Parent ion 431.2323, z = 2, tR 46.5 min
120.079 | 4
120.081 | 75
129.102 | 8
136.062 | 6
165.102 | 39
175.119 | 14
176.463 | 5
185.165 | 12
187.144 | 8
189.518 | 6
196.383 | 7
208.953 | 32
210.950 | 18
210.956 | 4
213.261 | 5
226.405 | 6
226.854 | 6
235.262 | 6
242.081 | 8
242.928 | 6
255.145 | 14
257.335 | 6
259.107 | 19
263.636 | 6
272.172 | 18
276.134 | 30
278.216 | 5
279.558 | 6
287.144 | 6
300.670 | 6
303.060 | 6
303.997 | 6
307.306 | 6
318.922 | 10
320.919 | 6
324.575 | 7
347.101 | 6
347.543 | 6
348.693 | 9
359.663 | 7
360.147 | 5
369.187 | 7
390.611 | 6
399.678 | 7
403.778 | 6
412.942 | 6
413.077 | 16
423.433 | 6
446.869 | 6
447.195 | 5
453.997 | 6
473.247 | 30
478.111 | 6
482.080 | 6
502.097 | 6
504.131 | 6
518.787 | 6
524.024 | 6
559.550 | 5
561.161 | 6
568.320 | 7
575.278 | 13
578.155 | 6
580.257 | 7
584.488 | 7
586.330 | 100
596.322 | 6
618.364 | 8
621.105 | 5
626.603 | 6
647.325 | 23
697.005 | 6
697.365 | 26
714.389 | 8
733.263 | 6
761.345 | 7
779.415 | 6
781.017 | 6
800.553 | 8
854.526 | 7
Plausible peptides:
- FQLSNPR, confident, 99%
Molecular formula: C38H60N12O11
Theoretical neutral mass: 860.4505 Da
Backbone bonds with an ion: 5 of 6
Source protein: Uncharacterized protein (CHLRE_16g685573v5, A8JBB0)
Protein's organism: Chlamydomonas reinhardtii
Observed mass: 860.450 Da
Order taken from the database: S4-N5
Ions assigned: {"immonium F": 120.08, "y1": 175.12, "y2-NH3": 255.15, "b2-NH3": 259.11, "y2": 272.17, "b2": 276.13, "y6-H2O^2": 348.69, "y3-NH3": 369.19, "y4": 473.25, "y5-H2O": 568.32, "y5": 586.33, "y6-NH3": 697.37, "y6": 714.39}

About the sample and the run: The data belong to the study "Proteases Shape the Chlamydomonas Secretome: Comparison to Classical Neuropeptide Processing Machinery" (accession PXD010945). The origin of the sample is Chlamydomonas reinhardtii. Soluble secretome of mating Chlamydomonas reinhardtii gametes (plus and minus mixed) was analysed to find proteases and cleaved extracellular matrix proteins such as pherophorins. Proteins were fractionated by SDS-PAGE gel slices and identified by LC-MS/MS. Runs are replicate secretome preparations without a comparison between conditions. The sample: material: soluble secretome of mating gametes; extract: SDS-PAGE gel slice, tryptic digest. The protease used was trypsin. Source instrument: Orbitrap Fusion.